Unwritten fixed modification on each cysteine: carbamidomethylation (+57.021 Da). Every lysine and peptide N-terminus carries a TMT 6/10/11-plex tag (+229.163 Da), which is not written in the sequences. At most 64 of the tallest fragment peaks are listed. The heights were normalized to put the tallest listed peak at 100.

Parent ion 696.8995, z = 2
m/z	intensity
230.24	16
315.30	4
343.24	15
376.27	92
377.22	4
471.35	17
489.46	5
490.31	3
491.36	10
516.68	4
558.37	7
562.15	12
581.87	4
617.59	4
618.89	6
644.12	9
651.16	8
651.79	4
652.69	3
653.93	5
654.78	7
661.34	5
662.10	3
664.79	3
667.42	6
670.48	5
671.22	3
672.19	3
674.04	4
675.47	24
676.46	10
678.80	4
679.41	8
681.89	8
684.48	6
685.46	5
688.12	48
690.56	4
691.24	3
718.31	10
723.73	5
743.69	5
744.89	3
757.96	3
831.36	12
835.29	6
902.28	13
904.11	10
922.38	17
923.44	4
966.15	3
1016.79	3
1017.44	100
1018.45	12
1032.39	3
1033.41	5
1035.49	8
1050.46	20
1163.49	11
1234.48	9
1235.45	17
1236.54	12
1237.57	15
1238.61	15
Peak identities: 376.27 [y_1]; 491.36 [y_2]; 562.15 [y_3]; 675.47 [y_4]; 835.29 [y_5]; 922.38 [y_6]; 1050.46 [y_7]; 343.24 [b_1]; 471.35 [b_2]; 558.37 [b_3]; 718.31 [b_4]; 831.36 [b_5]; 902.28 [b_6]; 1017.44 [b_7]; 1032.39 [y_7-18]; 1033.41 [y_7-17]; 315.30 [a_1]; 688.12 [p-18^2+]; 377.22 [y_1 isotope]; 676.46 [y_4 isotope]; 923.44 [y_6 isotope]; 1018.45 [b_7 isotope]
Candidate peptides: {"LQSCLADK": 0.99}
Modified residues: only the fixed ones
Mass error: -0.3 ppm
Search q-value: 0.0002
Protein: Tax1-binding protein 1 homolog (Tax1bp1, Q3UKC1)
Protein positions: 325-332
Species: Mus musculus
Measured neutral mass: 1391.784 Da
Order taken from the database: none

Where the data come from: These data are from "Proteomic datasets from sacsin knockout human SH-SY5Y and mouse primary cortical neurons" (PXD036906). The sample comes from Mus musculus. Proteolysis: trypsin. Ions fragmented via CID. Expect fragment mass errors of up to 0.5 m/z.